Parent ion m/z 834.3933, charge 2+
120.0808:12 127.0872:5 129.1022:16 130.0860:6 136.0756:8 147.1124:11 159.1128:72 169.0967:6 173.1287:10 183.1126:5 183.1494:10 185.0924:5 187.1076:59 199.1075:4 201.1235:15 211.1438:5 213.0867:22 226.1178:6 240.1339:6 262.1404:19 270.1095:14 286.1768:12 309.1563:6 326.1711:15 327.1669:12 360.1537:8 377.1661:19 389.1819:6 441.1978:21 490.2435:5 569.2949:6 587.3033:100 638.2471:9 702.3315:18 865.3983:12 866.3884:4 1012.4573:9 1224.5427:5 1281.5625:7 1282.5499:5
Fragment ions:
147.1124	y1
262.1404	y2
377.1661	y3
490.2435	y4
587.3033	y5
702.3315	y6
865.3983	y7
1012.4573	y8
1224.5427	y10
1281.5625	y11
187.1076	b2
286.1768	b3
129.1022	y1-H2O
130.0860	y1-NH3
569.2949	y5-H2O
169.0967	b2-H2O
159.1128	a2
173.1287	internal-VT-CO
183.1126	internal-VT-H2O
183.1494	internal-PI-CO
185.0924	internal-PD-CO
201.1235	internal-VT
211.1438	internal-PI
213.0867	internal-PD
270.1095	internal-GPD
326.1711	internal-DPI
360.1537	internal-PDF
441.1978	internal-DPID
638.2471	internal-PDFYD
120.0808	Imm-F
136.0756	Imm-Y
Candidate peptides:
#1 SVVTGPDFYDPIDDK [99%]
Modified residues: none
Chemical formula: C75H110N16O27
Monoisotopic mass: 1666.7726 Da
Backbone bonds with an ion: 12 of 14
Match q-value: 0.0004
Neutral mass: 1666.772 Da

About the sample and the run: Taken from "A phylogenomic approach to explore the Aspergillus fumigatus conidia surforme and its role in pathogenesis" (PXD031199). Experimental condition: material: conidial surface peptides (trypsin shaving); medium: potato dextrose agar. The protein sample was treated with trypsin for digestion. Measured on Q Exactive HF.